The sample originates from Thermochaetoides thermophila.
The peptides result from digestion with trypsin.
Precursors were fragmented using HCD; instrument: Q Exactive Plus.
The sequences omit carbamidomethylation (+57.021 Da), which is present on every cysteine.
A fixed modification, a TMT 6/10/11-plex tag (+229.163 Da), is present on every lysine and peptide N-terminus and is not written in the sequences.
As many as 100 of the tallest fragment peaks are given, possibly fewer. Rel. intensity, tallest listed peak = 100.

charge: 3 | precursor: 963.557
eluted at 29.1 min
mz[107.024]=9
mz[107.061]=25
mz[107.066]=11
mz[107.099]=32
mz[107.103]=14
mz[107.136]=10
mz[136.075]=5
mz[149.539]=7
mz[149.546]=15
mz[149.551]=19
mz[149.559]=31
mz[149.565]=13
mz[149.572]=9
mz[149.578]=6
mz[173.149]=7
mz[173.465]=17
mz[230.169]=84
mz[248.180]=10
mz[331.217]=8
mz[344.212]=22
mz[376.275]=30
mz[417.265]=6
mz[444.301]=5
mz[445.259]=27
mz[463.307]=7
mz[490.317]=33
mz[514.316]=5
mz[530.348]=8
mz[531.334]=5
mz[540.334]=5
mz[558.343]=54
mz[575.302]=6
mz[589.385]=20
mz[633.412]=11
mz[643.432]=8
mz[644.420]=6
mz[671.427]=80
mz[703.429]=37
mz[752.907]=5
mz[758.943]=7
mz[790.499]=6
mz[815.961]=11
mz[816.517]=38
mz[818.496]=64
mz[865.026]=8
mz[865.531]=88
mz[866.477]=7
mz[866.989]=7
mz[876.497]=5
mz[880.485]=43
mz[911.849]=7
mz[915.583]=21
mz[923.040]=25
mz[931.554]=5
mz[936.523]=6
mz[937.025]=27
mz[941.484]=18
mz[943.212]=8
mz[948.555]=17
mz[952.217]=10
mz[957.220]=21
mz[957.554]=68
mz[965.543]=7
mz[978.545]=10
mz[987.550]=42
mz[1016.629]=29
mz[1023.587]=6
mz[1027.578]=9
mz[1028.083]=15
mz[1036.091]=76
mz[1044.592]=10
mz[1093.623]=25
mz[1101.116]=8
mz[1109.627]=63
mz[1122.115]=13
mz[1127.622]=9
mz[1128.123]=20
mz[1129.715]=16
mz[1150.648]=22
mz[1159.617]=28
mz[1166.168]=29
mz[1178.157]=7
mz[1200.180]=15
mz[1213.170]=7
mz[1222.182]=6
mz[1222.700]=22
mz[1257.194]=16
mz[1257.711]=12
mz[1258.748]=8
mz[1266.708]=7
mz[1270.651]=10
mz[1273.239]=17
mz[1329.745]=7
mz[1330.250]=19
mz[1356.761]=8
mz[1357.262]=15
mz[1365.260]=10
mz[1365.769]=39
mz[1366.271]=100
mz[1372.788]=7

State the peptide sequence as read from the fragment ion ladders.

For the precursor at m/z 963.557 in charge state 3+, the neutral mass is 2887.649 Da.

y-ion series, C-terminus onward, starting at 19.018 (water plus a proton):
y1 376.275: +357.257 = K(+229.16)
y2 490.317: +114.042 = N
y3 589.385: +99.068 = V
y4 703.429: +114.044 = N
y5 816.517: +113.088 = L/I
y6 915.583: +99.066 = V
y7 1016.629: +101.046 = T
y8 1129.715: +113.086 = L/I
y9 1258.748: +129.033 = E
y10 1372.788: +114.040 = N
Spacing between the final y ion and MH+: 1515.87 = a gap, not read here

The b ladder begins at 1.007 (a proton) and is read from the N-terminus:
b1 344.212: +343.205 = N with the terminal +229.16
b2 445.259: +101.047 = T
b3 558.343: +113.084 = L/I
b4 671.427: +113.084 = L/I
b5 818.496: +147.069 = F
b7 1044.592: +226.096 = a gap that could be E + P
b8 1159.617: +115.025 = D

The complement of y 1372.788 lies 357.26 from b 1159.617: K(+229.16)

Result: NTLLF<gap 226.096>DKNELTVLNVNK, incomplete where a mass is shown. L = Leu or Ile.

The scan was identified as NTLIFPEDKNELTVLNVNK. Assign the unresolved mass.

The gap of 226.096 is PE, calculated 226.095.
Whole peptide: calculated 2887.663 Da, measured 2887.649.

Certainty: 0.99
Identified fragments:
cleaved tag 230.169
b(1) 344.212
y(1) 376.275
a(2) 417.265
b(2) 445.259
y(2) 490.317
a(3) 530.348
b(3)-H2O 540.334
b(3) 558.343
y(3) 589.385
a(4) 643.432
b(4) 671.427
y(4) 703.429
b(9)²⁺ 758.943
a(5) 790.499
b(10)²⁺ 815.961
y(5) 816.517
b(5) 818.496
y(11)²⁺ 865.531
b(11)²⁺ 880.485
y(6) 915.583
y(12)²⁺ 923.040
b(12)²⁺ 937.025
prec-H2O³⁺ 957.554
b(13)-H2O²⁺ 978.545
b(13)²⁺ 987.550
y(7) 1016.629
b(14)-H2O²⁺ 1028.083
y(14)²⁺ 1036.091
b(7) 1044.592
b(15)²⁺ 1093.623
y(15)-NH3²⁺ 1101.116
y(15)²⁺ 1109.627
y(8) 1129.715
b(16)²⁺ 1150.648
b(8) 1159.617
y(16)²⁺ 1166.168
b(17)²⁺ 1200.180
y(17)²⁺ 1222.700
b(18)²⁺ 1257.194
y(9) 1258.748
y(18)²⁺ 1273.239
y(10) 1372.788